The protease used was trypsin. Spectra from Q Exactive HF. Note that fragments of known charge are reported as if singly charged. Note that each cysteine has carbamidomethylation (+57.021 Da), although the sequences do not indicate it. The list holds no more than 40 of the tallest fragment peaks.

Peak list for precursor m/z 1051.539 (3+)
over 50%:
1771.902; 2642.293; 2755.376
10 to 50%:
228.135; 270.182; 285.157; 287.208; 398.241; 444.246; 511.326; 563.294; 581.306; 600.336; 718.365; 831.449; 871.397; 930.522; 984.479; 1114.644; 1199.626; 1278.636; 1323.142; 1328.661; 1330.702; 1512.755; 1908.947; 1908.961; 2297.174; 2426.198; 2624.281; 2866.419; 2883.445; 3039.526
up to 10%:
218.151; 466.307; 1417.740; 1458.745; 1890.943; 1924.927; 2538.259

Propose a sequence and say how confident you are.
IGVQLSEEFQLHPEQSTDAIVIHHPEAK
Probability: 99%
Competing matches: none

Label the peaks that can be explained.
218.151: y2, 228.135: int(VQ), 270.182: b3, 285.157: int(GVQ), 398.241: b4, 444.246: y4, 511.326: b5, 563.294: y5-H2O, 581.306: y5, 718.365: y6, 831.449: y7, 930.522: y8, 1114.644: y10, 1417.740: y13, 1771.902: y16, 1890.943: y17-H2O, 1908.961: y17, 2297.174: y20, 2426.198: y21, 2624.281: y23-H2O, 2642.293: y23, 2755.376: y24, 2866.419: y25-NH3, 2883.445: y25, 3039.526: y27

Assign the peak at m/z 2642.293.
m/z 2642.293 is identified as y23, representing the last 23 residues (SEEFQLHPEQSTDAIVIHHPEAK), charge 1+.

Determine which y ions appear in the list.
y2, y4, y5, y6, y7, y8, y10, y13, y16, y17, y20, y21, y23, y24, y25 and y27.